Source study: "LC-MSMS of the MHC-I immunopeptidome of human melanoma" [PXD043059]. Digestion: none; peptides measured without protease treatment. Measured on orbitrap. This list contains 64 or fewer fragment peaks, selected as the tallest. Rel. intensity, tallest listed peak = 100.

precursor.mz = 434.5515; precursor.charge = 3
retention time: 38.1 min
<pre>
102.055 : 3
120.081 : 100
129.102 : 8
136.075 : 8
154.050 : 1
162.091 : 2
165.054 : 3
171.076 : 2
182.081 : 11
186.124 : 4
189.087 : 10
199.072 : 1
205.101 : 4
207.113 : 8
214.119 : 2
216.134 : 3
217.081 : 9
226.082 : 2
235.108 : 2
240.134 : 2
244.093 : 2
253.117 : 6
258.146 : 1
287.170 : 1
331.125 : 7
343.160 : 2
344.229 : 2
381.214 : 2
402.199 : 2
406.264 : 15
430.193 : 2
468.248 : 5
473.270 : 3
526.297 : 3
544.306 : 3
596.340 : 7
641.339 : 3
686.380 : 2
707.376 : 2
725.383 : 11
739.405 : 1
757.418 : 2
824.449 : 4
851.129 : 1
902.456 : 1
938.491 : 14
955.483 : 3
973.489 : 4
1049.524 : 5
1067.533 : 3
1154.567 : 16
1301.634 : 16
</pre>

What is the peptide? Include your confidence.
FSENVEKSKAY, probability 99%

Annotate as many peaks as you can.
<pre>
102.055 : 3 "immonium E"
120.081 : 100 "immonium F"
129.102 : 8 "none"
136.075 : 8 "immonium Y"
154.050 : 1 "none"
162.091 : 2 "none"
165.054 : 3 "none"
171.076 : 2 "none"
182.081 : 11 "y1"
186.124 : 4 "int NV-CO"
189.087 : 10 "int SE-CO"
199.072 : 1 "int SE-H2O"
205.101 : 4 "none"
207.113 : 8 "a2"
214.119 : 2 "int NV"
216.134 : 3 "int KS"
217.081 : 9 "int SE"
226.082 : 2 "int EN-H2O"
235.108 : 2 "b2"
240.134 : 2 "int EK-H2O"
244.093 : 2 "int EN"
253.117 : 6 "y2"
258.146 : 1 "int EK"
287.170 : 1 "int SKA"
331.125 : 7 "int SEN"
343.160 : 2 "int ENV"
344.229 : 2 "int KSK"
381.214 : 2 "y3"
402.199 : 2 "none"
406.264 : 15 "none"
430.193 : 2 "int SENV"
468.248 : 5 "y4"
473.270 : 3 "int EKSK"
526.297 : 3 "none"
544.306 : 3 "none"
596.340 : 7 "y5"
641.339 : 3 "none"
686.380 : 2 "none"
707.376 : 2 "y6-H2O"
725.383 : 11 "y6"
739.405 : 1 "none"
757.418 : 2 "none"
824.449 : 4 "y7"
851.129 : 1 "none"
902.456 : 1 "none"
938.491 : 14 "y8"
955.483 : 3 "none"
973.489 : 4 "none"
1049.524 : 5 "b9"
1067.533 : 3 "y9"
1154.567 : 16 "y10"
1301.634 : 16 "precursor"
</pre>

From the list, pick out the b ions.
b2 and b9.

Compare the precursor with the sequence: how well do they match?
Expected m/z 434.5506; deviation +2.1 ppm.

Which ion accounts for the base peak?
What appears at m/z 120.081 is immonium F, namely the immonium ion of phenylalanine.